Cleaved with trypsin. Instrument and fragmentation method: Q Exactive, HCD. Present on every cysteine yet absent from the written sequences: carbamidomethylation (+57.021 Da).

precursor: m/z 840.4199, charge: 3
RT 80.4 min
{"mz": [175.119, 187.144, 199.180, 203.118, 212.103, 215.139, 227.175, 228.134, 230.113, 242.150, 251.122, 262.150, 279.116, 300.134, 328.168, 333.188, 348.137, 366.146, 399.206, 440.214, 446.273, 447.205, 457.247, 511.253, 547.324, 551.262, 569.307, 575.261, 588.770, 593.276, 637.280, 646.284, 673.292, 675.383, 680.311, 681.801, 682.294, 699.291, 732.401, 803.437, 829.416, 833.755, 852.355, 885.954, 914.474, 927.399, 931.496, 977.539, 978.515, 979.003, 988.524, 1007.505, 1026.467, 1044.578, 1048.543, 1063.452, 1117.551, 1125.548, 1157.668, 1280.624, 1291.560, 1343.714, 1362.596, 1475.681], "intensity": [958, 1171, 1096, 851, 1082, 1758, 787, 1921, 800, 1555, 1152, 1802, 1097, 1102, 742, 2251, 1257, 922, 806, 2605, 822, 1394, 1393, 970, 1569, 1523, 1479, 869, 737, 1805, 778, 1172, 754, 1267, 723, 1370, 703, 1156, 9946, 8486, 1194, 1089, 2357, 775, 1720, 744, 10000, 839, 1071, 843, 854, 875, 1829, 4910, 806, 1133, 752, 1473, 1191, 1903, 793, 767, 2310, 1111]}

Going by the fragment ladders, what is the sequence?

The precursor is at m/z 840.4199, its charge is 3+, and its neutral mass is 2518.238 Da.

Take water plus a proton (19.018) as the start and read the y series from the C-terminus:
y1 175.119: +156.101 = R
y2 262.150: +87.031 = S
y3 333.188: +71.038 = A
y4 446.273: +113.085 = L/I
y5 547.324: +101.051 = T
y6 675.383: +128.059 = Q
y7 732.401: +57.018 = G
y8 803.437: +71.036 = A
y9 931.496: +128.059 = Q
y10 1044.578: +113.082 = L/I
y11 1157.668: +113.090 = L/I
y13 1343.714: +186.046 = perhaps A + D, or E + G (order unknown)
From the last y ion to the whole peptide (MH+): 1175.53 = a gap that this step does not resolve

b series, reading in from the N-terminus, initial value a proton (1.007):
b2 279.116: +278.109 = perhaps D + Y, or F + M (order unknown)
b3 366.146: +87.030 = S
b5 593.276: +227.130 = perhaps A + R, or L/I + N, or Q + V (order unknown)
b6 680.311: +87.035 = S
b8 852.355: +172.044 = perhaps D + G (order unknown)
b10 1063.452: +211.097 = perhaps N + P (order unknown)
b12 1291.560: +228.108 = perhaps D + L/I, or E + V, or M + P (order unknown)
b13 1362.596: +71.036 = A
b14 1475.681: +113.085 = L/I

The complement of y 1343.714 lies 113.09 from b 1063.452: L/I
The complement of y 1343.714 lies 115.02 from b 1291.560: D

Result: <gap 278.109>S<gap 227.130>S<gap 172.044><gap 211.097>LDALLQAGQTLASR, incomplete where a mass is shown. Mass does not tell L from I, so L stands for either.

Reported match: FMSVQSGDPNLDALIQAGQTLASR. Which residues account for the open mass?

278.109: FM, 278.109 by calculation
227.130: VQ, 227.127 by calculation
172.044: GD, 172.048 by calculation
211.097: PN, 211.096 by calculation
Total: 2518.249 Da calculated, 2518.238 Da from the precursor.

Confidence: 0.99
Peaks accounted for: y1 175.119 | internal TL-CO 187.144 | internal LI-CO 199.180 | internal PN 212.103 | internal TL 215.139 | internal LI 227.175 | internal VQ 228.134 | internal QT 230.113 | internal IQ 242.150 | a2 251.122 | y2 262.150 | b2 279.116 | y3 333.188 | b3-H2O 348.137 | b3 366.146 | internal DPNL 440.214 | y4 446.273 | b4-H2O 447.205 | y9-H2O^2+ 457.247 | internal PNLDA 511.253 | y5 547.324 | b5-H2O 575.261 | b5 593.276 | y6 675.383 | b6 680.311 | y7 732.401 | y8 803.437 | b8 852.355 | y9-NH3 914.474 | y9 931.496 | y10 1044.578 | b10 1063.452 | y11 1157.668 | b12 1291.560 | y13 1343.714 | b13 1362.596 | b14 1475.681